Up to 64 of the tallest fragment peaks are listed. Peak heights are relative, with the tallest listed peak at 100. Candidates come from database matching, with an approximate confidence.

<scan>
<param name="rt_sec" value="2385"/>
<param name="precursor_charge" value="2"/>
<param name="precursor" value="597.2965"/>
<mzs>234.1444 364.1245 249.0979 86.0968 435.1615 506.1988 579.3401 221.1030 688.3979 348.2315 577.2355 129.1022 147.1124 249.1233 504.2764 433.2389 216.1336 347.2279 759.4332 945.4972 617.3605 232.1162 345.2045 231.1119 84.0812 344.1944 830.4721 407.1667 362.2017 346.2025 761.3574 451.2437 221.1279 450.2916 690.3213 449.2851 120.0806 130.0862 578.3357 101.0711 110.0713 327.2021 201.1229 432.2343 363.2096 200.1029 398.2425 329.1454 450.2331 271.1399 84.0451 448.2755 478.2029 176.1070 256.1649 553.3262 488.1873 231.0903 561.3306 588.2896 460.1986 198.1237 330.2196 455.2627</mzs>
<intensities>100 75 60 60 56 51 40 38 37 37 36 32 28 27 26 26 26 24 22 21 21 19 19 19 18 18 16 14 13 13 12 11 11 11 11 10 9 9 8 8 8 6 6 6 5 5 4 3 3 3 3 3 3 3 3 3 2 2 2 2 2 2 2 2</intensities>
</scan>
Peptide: (pyro)-QHDAAALAAQSK (99%)
Modifications: cyclisation to pyroglutamate on the N-terminus; Monoisotopic mass: 1192.5836 Da; Intensity explained: 74%; Bonds covered: 10 of 11; Source protein: Actin-binding LIM protein 1 (Ablim1, E9Q9C1); Order not shown by the fragments: Q1-H2
Annotation: 147.1124: y1, 234.1444: y2, 362.2017: y3, 433.2389: y4, 504.2764: y5, 617.3605: y6, 688.3979: y7, 759.4332: y8, 830.4721: y9, 945.4972: y10, 249.0979: b2, 364.1245: b3, 435.1615: b4, 506.1988: b5, 577.2355: b6, 690.3213: b7, 761.3574: b8, 129.1022: y1-H2O, 130.0862: y1-NH3, 216.1336: y2-H2O, 344.1944: y3-H2O, 231.0903: b2-H2O, 488.1873: b5-H2O, 84.0451: a1, 221.1030: a2, 407.1667: a4, 478.2029: a5, 588.2896: precursor-H2O^2, 200.1029: int AQ, 256.1649: int AAL, 271.1399: int AAQ, 327.2021: int AAAL, 329.1454: int DAAA, 84.0812: Imm-K-NH3, 86.0968: Imm-L/I, 101.0711: Imm-Q, 110.0713: Imm-H

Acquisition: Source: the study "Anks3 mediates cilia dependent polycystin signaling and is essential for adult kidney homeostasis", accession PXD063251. Sample species: Mus musculus. Experimental condition: strain: Pkd1 flox/flox; Pax8rtTA; TetOCre; material: primary kidney cell culture; extract: anti-Anks3 immunoprecipitate, 75 kDa gel band. Enzyme: trypsin. The data come from Q Exactive Plus.